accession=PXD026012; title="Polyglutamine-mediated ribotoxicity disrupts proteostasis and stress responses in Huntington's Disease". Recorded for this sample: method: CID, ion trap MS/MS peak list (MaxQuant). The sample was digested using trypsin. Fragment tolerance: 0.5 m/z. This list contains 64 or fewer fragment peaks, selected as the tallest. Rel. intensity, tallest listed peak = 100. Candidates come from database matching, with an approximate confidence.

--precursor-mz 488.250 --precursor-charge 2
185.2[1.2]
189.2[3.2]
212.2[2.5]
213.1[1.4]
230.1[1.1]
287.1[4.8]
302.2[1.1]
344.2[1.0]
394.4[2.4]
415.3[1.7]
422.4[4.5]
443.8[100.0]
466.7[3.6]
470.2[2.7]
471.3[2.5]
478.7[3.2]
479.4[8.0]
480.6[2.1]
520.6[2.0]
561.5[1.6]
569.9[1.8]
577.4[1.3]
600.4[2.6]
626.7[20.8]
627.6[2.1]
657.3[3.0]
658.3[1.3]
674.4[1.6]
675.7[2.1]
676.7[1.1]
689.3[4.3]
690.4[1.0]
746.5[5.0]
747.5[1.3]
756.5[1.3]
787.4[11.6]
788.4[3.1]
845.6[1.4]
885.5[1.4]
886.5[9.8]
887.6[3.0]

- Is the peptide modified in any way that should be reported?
  Yes. Modification entry: carbamylation on the N-terminus and carbamidomethylation on C6.

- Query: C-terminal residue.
  Alanine (A).

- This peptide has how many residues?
  10 residues long.

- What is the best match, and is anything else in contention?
  [+43.0058]-SVGGAC[+57.0215]VLVA
Probability correct: 0.85
Not ruled out: another sequence or form [0.15]

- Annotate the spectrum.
  y2 = 189.2 | b2-H2O = 212.2 | b3 = 287.1 | y3 = 302.2 | precursor-H2O 2+ = 479.4 | b7-NH3 = 657.3 | b7-NH3 isotope = 658.3 | y7 = 689.3 | y7 isotope = 690.4 | y8 = 746.5 | y8 isotope = 747.5 | b8 = 787.4 | b8 isotope = 788.4 | b9 = 886.5 | b9 isotope = 887.6

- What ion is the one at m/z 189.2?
  m/z 189.2 = y2; the last 2 residues (VA), charge 1+.

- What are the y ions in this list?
  y2, y3, y7 and y8.

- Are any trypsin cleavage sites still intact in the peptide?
  Missed sites: 0.